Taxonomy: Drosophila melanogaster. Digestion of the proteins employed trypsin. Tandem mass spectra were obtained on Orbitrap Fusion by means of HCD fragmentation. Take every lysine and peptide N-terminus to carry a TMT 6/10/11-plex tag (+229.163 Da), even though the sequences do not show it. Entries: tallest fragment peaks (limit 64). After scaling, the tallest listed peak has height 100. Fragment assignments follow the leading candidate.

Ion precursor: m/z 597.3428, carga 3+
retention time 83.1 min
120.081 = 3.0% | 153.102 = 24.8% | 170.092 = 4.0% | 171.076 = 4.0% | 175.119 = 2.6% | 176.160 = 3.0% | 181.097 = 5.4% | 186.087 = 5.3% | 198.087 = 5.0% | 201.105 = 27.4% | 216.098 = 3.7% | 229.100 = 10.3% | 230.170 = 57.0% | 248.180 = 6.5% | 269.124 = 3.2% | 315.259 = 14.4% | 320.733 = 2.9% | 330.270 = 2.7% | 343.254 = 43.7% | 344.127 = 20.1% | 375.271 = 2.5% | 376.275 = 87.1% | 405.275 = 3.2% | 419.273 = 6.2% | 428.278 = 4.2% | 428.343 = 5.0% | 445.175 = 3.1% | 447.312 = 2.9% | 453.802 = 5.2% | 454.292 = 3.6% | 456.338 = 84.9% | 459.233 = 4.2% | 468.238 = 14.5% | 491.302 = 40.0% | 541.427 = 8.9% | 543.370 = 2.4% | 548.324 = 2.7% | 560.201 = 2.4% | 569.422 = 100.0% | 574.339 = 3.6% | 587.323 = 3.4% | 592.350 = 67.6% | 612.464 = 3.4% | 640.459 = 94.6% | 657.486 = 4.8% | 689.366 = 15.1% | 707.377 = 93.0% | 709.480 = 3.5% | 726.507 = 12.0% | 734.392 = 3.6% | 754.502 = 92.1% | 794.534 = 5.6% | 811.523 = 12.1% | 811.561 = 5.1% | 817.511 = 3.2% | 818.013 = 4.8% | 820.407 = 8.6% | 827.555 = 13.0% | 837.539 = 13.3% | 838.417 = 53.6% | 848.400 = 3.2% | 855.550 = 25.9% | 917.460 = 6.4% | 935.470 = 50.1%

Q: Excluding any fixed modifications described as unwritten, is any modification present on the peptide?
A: Negative.

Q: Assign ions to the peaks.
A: int AN at 186.087, int NT-H2O at 198.087, int PM-CO at 201.105, int NT at 216.098, int PM at 229.100, whole tag at 230.170, a1 at 315.259, b1 at 343.254, int PMD at 344.127, y1 at 376.275, a2 at 428.343, int TPMD at 445.175, b2 at 456.338, y6-H2O++ at 459.233, y6++ at 468.238, y2 at 491.302, a3 at 541.427, int PMDTD at 560.201, b3 at 569.422, y3-H2O at 574.339, y3 at 592.350, a4 at 612.464, b4 at 640.459, y4-H2O at 689.366, y4 at 707.377, a5 at 726.507, b5 at 754.502, y5-H2O at 820.407, a6 at 827.555, b6-H2O at 837.539, y5 at 838.417, b6 at 855.550, y6-H2O at 917.460, y6 at 935.470

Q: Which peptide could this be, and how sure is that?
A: ILIANTPMDTDK
Match confidence: high

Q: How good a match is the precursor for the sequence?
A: The m/z should be 597.3426 in theory, so the error is +0.3 ppm.

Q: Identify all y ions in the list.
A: y1, y2, y3, y4, y5 and y6.